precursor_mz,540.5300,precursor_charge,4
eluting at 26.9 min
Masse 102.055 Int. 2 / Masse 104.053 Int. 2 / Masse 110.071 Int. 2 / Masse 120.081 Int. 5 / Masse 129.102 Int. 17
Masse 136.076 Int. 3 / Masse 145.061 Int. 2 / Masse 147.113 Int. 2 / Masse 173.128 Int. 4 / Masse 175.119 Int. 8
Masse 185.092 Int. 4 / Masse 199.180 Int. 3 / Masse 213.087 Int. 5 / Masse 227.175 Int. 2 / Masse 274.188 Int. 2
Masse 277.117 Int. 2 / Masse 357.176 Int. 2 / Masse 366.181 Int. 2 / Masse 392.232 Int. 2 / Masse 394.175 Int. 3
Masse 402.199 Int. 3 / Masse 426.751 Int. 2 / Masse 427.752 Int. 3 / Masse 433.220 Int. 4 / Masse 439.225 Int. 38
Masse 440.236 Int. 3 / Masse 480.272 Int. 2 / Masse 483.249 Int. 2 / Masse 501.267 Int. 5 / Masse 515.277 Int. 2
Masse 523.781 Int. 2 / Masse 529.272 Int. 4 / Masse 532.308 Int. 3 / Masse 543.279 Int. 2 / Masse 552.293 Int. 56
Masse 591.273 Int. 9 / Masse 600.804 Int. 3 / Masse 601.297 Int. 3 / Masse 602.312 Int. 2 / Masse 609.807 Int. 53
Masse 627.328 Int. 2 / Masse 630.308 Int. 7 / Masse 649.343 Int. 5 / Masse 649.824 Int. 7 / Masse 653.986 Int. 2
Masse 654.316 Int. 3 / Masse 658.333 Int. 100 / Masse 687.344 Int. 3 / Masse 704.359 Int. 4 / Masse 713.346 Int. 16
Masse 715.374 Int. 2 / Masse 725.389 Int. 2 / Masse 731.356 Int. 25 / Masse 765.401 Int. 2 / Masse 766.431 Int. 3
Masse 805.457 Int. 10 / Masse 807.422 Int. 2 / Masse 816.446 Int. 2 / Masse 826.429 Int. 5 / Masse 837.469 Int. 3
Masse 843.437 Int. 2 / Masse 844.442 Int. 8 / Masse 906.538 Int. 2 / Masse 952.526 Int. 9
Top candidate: SGEKVETLPDGSVRIPGMMR
ID confidence: confident, 99%
Alternatives: none
Modifications: none; Chemical formula: C90H155N27O30S2; Calculated monoisotopic mass: 2158.0875 Da; Intensity explained: 76%; Bond coverage: 13 of 19; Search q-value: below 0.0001; Protein: HlyC/CorC family transporter (Amuc_0381, B2UNA8); Protein positions: 349-368; Observed mass: 2158.091 Da; Order not shown by the fragments: S1-G2, E3-K4, V13-R14, P16-M19
Annotated peaks: 175.119 (y1) | 591.273 (y5) | 704.359 (y6) | 480.272 (y8++) | 523.781 (y9++) | 552.293 (y10++) | 609.807 (y11++) | 658.333 (y12++) | 439.225 (y12+++) | 765.401 (y14++) | 145.061 (b2) | 402.199 (b4) | 501.267 (b5) | 630.308 (b6) | 731.356 (b7) | 366.181 (b7++) | 844.442 (b8) | 843.437 (y7-NH3) | 600.804 (y11-H2O++) | 601.297 (y11-NH3++) | 649.824 (y12-NH3++) | 713.346 (b7-H2O) | 357.176 (b7-H2O++) | 826.429 (b8-H2O) | 602.312 (a6) | 816.446 (a8) | 185.092 (int. PD-CO) | 213.087 (int. PD) | 102.055 (imm. E) | 104.053 (imm. M)

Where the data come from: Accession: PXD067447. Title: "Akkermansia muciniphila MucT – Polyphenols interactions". Sample organism: Akkermansia muciniphila ATCC BAA-835. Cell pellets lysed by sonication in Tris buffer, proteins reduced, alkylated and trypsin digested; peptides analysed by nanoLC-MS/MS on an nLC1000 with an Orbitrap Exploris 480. Sample conditions: strain: MucT (ATCC BAA-835); material: cells; medium: basal medium; treatment: vehicle control; time: 21 h. Digest: trypsin. MS instrument: Orbitrap Exploris 480 | fragmentation: HCD.